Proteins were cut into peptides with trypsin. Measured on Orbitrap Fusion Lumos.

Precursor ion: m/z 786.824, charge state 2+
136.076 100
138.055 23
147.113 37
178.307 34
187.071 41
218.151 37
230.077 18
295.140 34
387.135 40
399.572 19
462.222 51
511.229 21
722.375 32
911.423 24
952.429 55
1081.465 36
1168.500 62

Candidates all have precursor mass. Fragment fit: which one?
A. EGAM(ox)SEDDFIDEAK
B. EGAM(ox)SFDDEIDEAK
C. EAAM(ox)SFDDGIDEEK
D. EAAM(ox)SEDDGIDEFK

A, EGAM(ox)SEDDFIDEAK.

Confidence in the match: high, 99%
Fragment annotation:
ion	m/z
y1	147.11
y2	218.15
y4	462.22
y6	722.38
y8	952.43
y9	1081.47
y10	1168.50
b2	187.07
b4-H2O	387.14